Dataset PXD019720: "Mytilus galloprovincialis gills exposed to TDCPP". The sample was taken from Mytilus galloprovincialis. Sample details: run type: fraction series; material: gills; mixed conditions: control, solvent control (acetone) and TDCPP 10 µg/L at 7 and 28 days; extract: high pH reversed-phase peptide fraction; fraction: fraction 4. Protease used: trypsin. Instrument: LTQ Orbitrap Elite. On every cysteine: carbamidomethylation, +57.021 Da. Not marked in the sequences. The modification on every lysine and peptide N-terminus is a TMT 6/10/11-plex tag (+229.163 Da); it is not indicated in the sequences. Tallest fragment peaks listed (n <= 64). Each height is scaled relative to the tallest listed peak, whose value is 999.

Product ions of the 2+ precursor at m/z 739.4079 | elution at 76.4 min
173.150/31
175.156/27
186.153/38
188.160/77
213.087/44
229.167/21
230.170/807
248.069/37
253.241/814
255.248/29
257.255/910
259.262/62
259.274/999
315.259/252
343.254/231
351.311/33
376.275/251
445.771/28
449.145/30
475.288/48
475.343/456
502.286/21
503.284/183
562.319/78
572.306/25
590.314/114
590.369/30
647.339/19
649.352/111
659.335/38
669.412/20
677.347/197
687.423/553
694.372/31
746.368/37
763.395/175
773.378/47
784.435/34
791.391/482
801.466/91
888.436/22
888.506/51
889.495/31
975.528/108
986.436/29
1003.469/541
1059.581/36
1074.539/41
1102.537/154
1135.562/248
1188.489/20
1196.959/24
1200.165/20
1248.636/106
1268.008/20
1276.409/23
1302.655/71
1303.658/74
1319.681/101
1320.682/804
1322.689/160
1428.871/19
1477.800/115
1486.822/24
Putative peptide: ICSSNPDVK
Match probability: 0.99
Chemical formula: C57[13C]8H110N14[15N]2O20S; Monoisotopic mass: 1476.8012 Da; Precursor error: +0.0 ppm; Bond coverage: 8 of 8; Protein match: Tubulin polymerization-promoting protein family member 3 (MGAL_10B070910, A0A8B6EIH5); Residues: 110-118; Taxon: Mytilus galloprovincialis; Observed mass: 1476.801 Da; Residues whose order the peaks leave open: none
Ion assignments:
376.275 y1 +K
475.343 y2 +V
590.369 y3 +D
687.423 y4 +P
801.466 y5 +N
888.506 y6 +S
975.528 y7 +S
1135.562 y8 +C
343.254 b1 +I
503.284 b2 +C
590.314 b3 +S
677.347 b4 +S
791.391 b5 +N
888.436 b6 +P
1003.469 b7 +D
1102.537 b8 +V
669.412 y4-H2O
784.435 y5-NH3
572.306 b3-H2O
659.335 b4-H2O
773.378 b5-H2O
986.436 b7-NH3
315.259 a1
475.288 a2
562.319 a3
649.352 a4
763.395 a5
1074.539 a8
1477.800 parent
213.087 internal-PD
248.069 internal-CS
449.145 internal-CSSN
230.170 tag ion